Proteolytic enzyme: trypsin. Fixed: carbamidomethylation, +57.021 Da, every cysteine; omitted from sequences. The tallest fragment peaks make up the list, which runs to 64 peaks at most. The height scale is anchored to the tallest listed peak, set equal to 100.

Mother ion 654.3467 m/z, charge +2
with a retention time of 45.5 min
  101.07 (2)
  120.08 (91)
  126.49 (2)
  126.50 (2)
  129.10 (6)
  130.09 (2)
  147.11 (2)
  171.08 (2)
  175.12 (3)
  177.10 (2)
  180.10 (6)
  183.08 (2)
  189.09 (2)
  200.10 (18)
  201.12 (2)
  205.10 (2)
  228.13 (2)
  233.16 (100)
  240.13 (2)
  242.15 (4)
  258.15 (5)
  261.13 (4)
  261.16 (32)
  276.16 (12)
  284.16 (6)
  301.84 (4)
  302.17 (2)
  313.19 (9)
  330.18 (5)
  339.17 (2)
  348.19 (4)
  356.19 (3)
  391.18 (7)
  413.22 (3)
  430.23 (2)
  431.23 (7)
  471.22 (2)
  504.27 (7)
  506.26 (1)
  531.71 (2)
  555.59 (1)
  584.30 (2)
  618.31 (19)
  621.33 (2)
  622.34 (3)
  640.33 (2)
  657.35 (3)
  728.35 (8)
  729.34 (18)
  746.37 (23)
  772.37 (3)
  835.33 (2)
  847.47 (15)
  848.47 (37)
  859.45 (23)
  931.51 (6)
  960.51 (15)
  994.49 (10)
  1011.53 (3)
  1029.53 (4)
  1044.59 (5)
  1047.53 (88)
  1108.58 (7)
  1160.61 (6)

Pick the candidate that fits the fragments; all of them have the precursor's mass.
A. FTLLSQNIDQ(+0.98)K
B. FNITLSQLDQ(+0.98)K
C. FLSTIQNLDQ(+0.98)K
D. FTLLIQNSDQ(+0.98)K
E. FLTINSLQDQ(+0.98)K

Which one? C, FLSTIQNLDQ(+0.98)K.

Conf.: 0.99
Assignments: 101.07: imm(Q) | 120.08: imm(F) | 129.10: y1-H2O | 130.09: y1-NH3 | 147.11: y1 | 171.08: internal-ST-H2O | 189.09: internal-ST | 201.12: internal-LS | 228.13: internal-NL | 233.16: a2 | 242.15: internal-IQ | 258.15: y2-H2O | 261.16: b2 | 276.16: y2 | 284.16: internal-LST-H2O | 302.17: internal-LST | 330.18: b3-H2O | 348.19: b3 | 356.19: internal-IQN | 391.18: y3 | 430.23: y7++ | 431.23: b4-H2O | 504.27: y4 | 618.31: y5 | 728.35: y6-H2O | 729.34: y6-NH3 | 746.37: y6 | 859.45: y7 | 960.51: y8 | 1029.53: y9-H2O | 1047.53: y9 | 1160.61: y10